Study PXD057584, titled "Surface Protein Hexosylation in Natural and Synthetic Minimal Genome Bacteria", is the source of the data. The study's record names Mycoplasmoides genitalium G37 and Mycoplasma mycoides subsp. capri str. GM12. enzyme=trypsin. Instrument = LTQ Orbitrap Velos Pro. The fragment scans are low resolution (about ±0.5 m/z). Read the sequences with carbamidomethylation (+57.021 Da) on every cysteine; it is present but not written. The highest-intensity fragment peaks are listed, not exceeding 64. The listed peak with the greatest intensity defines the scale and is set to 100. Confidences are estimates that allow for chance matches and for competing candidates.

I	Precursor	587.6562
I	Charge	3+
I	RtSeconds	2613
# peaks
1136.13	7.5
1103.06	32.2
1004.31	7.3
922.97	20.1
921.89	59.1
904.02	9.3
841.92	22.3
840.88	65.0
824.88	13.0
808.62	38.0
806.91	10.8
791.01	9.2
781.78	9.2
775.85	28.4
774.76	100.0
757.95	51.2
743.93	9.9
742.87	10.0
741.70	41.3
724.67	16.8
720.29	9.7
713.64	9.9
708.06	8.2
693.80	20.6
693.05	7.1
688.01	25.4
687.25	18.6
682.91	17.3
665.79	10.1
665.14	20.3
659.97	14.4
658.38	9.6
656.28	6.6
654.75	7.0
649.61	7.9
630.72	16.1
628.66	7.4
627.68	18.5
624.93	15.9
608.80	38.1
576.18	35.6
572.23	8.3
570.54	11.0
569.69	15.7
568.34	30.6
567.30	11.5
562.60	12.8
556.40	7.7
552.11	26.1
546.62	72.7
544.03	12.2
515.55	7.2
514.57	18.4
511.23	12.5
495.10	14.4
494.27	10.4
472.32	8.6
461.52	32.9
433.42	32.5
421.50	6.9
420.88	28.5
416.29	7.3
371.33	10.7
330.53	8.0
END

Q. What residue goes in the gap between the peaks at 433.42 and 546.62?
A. Taking the difference yields 113.20, in agreement with leucine or isoleucine (L/I), residue mass 113.08.

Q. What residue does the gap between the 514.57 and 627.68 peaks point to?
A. With a residue mass of 113.08, leucine or isoleucine (L/I) matches the gap of 113.11.

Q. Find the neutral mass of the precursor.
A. Using (m/z − 1.00728) × 3, the mass is 1759.947 Da.

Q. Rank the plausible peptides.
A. ISANQLNVFDLLNATK
Estimated confidence: 99%

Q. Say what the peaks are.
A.
433.42 → y4
546.62 → y5
330.53 → y6^2+
774.76 → y7
921.89 → y8
461.52 → y8^2+
511.23 → y9^2+
824.88 → y15^2+
514.57 → b5
627.68 → b6
741.70 → b7
840.88 → b8
552.11 → b10^2+
608.80 → b11^2+
665.14 → b12^2+
724.67 → b7-17
656.28 → b12-18^2+
515.55 → b5 M+1
628.66 → b6 M+1
742.87 → b7 M+1
775.85 → y7 M+1
841.92 → b8 M+1
922.97 → y8 M+1

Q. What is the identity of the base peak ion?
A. The peak at m/z 774.76 belongs to y7, i.e. the last 7 residues (DLLNATK), charge 1+.